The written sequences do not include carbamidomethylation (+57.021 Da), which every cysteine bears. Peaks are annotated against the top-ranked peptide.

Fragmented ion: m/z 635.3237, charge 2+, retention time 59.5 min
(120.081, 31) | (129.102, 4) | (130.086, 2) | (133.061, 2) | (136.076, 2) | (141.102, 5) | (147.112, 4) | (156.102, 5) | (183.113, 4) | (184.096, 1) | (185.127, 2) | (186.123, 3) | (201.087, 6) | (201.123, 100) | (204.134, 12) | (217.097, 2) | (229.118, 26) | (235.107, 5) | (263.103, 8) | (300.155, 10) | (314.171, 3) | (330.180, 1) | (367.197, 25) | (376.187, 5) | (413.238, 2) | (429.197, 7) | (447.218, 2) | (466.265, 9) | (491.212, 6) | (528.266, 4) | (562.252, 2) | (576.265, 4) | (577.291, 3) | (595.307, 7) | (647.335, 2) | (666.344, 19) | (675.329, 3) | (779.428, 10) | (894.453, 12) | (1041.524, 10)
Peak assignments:
147.112: y1 +K
204.134: y2 +G
367.197: y3 +Y
466.265: y4 +V
595.307: y5 +E
666.344: y6 +A
779.428: y7 +I
894.453: y8 +D
1041.524: y9 +F
229.118: b2 +DI
376.187: b3 +F
491.212: b4 +D
675.329: b6 +IA
129.102: y1-H2O
130.086: y1-NH3
186.123: y2-H2O
577.291: y5-H2O
201.123: a2
647.335: a6
185.127: int(IA)
201.087: int(AE)
235.107: int(FD-CO)
263.103: int(FD)
300.155: int(DIA)
314.171: int(IAE)
413.238: int(IAEV)
429.197: int(DIAE)
120.081: Imm-F
136.076: Imm-Y
Rank 1: DIFDIAEVYGK
Confidence: 99%
Modifications: none; Matched intensity: 92%; Cleavages seen: 9 of 10; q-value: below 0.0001

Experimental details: Proteins were proteolysed with trypsin. Mass spectrometer Q Exactive, fragmentation HCD.